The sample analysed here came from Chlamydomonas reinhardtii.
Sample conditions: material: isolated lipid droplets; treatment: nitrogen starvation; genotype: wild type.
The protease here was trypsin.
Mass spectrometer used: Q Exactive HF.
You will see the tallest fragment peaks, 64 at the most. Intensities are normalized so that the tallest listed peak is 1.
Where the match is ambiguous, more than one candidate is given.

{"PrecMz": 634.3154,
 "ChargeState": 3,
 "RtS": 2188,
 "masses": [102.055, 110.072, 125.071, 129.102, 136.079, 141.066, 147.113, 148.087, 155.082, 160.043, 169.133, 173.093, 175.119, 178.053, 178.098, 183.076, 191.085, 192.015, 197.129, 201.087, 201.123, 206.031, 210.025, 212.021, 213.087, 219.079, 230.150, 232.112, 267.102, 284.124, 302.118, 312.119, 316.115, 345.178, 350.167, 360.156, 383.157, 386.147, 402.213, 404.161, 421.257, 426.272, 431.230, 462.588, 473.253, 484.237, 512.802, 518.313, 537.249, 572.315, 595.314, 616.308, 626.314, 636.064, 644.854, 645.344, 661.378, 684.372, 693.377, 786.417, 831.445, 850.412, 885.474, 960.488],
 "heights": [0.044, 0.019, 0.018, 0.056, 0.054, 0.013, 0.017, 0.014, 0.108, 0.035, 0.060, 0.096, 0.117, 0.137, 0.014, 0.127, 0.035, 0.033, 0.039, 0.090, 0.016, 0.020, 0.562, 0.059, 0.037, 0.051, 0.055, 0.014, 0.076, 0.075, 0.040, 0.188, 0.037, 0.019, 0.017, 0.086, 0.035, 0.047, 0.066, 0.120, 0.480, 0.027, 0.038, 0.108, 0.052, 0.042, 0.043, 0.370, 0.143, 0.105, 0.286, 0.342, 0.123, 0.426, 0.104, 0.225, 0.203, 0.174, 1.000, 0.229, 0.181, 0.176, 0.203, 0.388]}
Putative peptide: EAEADPVTKESVKIHTM(ox) [confident, 99%]
Formula: C80H133N21O30S; Calculated monoisotopic mass: 1899.9248 Da; Mass error: -0.2 ppm; Matched intensity: 49%; Protein: Mitochondrial proton/calcium exchanger protein (CHLRE_15g639150v5, A0A2K3CWS2); Position in protein: 916-932; Observed mass: 1899.924 Da; Order taken from the database: E1-A2, A4-D5, T8-K9, S11-V12, K13-I14, T16-M17
Peaks accounted for: y12++ = 693.377, y8 = 960.488, y10++ = 595.314, y14++ = 786.417, y5 = 645.344, y12-CH4SO++ = 661.378, b3-H2O = 312.119, y7 = 831.445, y12-H2O++ = 684.372, b2-H2O = 183.076, y3 = 404.161, y11++ = 644.854, a2 = 173.093, b2 = 201.087, y2 = 267.102, int. ADP = 284.124, int. PV-CO = 169.133, int. TK = 230.150, y3-H2O = 386.147, a1 = 102.055, int. PV = 197.129, int. DP = 213.087, int. EAD = 316.115, b4-H2O = 383.157, int. PVTK = 426.272, immonium H = 110.072, int. KES = 345.178, int. VT = 201.123